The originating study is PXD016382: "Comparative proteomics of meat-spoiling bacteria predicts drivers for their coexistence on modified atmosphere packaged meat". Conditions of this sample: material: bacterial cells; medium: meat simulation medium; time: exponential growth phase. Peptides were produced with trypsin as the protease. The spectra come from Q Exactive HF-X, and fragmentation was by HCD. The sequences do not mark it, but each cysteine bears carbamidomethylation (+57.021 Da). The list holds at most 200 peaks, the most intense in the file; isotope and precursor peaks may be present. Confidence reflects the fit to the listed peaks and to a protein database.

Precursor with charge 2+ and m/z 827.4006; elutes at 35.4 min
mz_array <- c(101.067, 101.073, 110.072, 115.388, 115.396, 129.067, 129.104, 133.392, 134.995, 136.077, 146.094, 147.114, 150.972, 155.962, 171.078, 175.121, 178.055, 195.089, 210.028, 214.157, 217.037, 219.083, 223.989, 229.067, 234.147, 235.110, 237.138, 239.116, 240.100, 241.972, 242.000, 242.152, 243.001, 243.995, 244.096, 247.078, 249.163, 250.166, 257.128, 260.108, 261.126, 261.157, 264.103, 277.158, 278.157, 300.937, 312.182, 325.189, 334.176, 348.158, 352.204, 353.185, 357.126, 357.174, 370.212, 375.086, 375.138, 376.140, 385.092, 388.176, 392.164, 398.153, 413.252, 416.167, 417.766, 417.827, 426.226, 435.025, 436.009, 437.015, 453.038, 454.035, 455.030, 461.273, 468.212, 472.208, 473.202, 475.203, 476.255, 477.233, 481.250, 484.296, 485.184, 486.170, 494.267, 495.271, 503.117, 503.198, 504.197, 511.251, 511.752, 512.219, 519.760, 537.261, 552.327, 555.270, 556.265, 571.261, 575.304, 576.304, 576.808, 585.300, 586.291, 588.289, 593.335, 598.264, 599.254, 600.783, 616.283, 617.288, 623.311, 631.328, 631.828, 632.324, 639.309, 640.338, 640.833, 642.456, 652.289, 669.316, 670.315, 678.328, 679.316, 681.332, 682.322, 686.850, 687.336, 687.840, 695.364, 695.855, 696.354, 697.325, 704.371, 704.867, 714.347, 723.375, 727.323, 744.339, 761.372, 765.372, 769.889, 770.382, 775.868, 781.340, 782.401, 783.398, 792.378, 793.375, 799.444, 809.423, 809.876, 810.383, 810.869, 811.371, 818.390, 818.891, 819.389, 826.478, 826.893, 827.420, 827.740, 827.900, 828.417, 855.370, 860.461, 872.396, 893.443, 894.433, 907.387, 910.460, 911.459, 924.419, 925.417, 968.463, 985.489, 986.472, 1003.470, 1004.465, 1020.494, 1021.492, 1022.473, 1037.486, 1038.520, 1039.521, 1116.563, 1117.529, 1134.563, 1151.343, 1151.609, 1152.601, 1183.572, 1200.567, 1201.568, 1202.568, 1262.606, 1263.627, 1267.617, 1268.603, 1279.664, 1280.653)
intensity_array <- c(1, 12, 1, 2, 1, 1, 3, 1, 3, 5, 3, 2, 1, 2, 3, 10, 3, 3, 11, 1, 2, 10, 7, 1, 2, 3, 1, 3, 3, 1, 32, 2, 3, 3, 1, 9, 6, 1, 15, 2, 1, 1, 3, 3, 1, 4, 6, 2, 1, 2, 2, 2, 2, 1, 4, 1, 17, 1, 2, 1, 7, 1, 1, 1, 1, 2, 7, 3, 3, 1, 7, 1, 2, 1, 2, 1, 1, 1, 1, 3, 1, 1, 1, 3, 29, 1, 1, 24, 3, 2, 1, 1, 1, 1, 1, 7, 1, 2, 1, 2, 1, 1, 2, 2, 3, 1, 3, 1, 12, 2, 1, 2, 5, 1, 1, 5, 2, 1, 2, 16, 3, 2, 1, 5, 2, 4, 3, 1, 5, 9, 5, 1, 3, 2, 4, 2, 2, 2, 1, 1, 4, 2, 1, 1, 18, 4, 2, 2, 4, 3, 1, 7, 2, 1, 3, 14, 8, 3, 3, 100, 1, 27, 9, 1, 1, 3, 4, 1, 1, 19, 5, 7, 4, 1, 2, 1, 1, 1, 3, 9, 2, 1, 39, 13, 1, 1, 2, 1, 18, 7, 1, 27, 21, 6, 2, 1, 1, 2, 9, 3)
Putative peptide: DMQQIQQLNENHR (confidence 0.99)
Elemental formula: C66H108N24O24S; Share of listed intensity explained: 43%; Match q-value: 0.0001; From protein: Aldo/keto reductase (RAK27_12590, A0AAW9KBF8); Residues whose order the peaks leave open: none
Identified fragments:
101.073 → imm(Q)
110.072 → imm(H)
175.121 → y1
214.157 → int(QI-CO)
219.083 → a2
229.067 → b2-H2O
242.152 → int(QI)
244.096 → int(NE)
247.078 → b2
257.128 → int(QQ)
260.108 → int(MQ)
312.182 → y2
357.126 → b3-H2O
370.212 → int(QQI)
375.138 → b3
376.140 → b3 M+1
426.226 → y3
475.203 → a4
485.184 → b4-H2O
486.170 → b4-NH3
503.198 → b4
504.197 → b4 M+1
511.251 → y8-NH3++
511.752 → y8-NH3++ M+1
519.760 → y8++
537.261 → y4-H2O
555.270 → y4
576.304 → y9++
576.808 → y9++ M+1
588.289 → a5
599.254 → b5-NH3
616.283 → b5
617.288 → b5 M+1
631.328 → y10-H2O++
631.828 → y10-NH3++
632.324 → y10-NH3++ M+1
640.338 → y10++
652.289 → y5-NH3
669.316 → y5
670.315 → y5 M+1
695.364 → y11-H2O++
695.855 → y11-NH3++
696.354 → y11-NH3++ M+1
704.371 → y11++
704.867 → y11++ M+1
727.323 → b6-NH3
744.339 → b6
761.372 → y12-NH3++
765.372 → y6-NH3
769.889 → y12++
782.401 → y6
783.398 → y6 M+1
818.390 → precursor-H2O++
818.891 → precursor-NH3++
819.389 → precursor-NH3++ M+1
855.370 → b7-NH3
872.396 → b7
910.460 → y7
911.459 → y7 M+1
968.463 → b8-NH3
985.489 → b8
1021.492 → y8-NH3
1038.520 → y8
1039.521 → y8 M+1
1151.609 → y9
1279.664 → y10